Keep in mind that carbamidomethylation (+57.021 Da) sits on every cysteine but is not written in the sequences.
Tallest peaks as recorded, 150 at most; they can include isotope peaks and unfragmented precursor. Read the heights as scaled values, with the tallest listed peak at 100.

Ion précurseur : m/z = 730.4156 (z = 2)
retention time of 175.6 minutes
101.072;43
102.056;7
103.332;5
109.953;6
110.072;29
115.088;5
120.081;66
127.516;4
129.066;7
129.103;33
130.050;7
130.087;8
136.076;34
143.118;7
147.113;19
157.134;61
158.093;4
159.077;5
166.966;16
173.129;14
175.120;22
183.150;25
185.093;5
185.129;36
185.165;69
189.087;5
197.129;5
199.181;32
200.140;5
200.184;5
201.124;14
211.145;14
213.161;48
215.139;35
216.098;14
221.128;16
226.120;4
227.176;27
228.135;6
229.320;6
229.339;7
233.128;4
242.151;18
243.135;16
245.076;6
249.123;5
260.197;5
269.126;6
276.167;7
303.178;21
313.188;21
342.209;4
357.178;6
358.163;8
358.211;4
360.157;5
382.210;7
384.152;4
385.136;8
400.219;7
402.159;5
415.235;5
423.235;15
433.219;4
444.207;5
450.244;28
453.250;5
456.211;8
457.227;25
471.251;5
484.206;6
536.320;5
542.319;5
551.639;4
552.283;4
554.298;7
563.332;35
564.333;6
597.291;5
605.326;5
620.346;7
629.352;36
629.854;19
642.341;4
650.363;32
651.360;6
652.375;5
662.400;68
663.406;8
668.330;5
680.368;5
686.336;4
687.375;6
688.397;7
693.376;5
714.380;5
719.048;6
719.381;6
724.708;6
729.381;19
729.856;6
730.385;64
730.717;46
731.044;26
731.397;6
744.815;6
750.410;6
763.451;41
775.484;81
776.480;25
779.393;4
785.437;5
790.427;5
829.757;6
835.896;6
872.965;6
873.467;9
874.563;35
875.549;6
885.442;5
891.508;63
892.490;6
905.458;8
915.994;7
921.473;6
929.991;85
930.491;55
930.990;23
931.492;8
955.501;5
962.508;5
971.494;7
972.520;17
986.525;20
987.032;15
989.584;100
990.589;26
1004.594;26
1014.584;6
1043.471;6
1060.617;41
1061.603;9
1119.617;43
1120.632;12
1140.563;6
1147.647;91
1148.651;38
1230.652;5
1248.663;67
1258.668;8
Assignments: 175.120: y1 +R, 303.178: y3 +GA, 450.244: y4 +F, 563.332: y5 +L, 662.400: y6 +V, 775.484: y7 +I, 874.563: y8 +V, 989.584: y9 +D, 1060.617: y10 +A, 1147.647: y11 +S, 185.129: b2 +AL, 313.188: b3 +Q, 400.219: b4 +S, 471.251: b5 +A, 158.093: y1-NH3, 433.219: y4-NH3, 1258.668: y12-NH3, 629.352: y12-H2O(2+), 382.210: b4-H2O, 453.250: b5-H2O, 668.330: b7-NH3, 157.134: a2, 101.072: imm. Q, 120.081: imm. F, 564.333: y5+i, 629.854: y12-H2O(2+)+i, 663.406: y6+i, 990.589: y9+i, 1148.651: y11+i
Ranking:
  ALQSADVIVLFGAR: almost certain, 99%
Modified residues: none
Formula: C66H110N18O19
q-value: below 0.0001
Stretches of unproven order: A1-L2, G12-A13

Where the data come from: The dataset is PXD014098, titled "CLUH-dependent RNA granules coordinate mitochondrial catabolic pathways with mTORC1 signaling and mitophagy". Species of origin: Mus musculus. Sample details: material: primary hepatocytes; genotype: liver-specific Cluh knockout. Peptides were produced with trypsin as the protease. Precursors were fragmented using HCD; instrument: Q Exactive.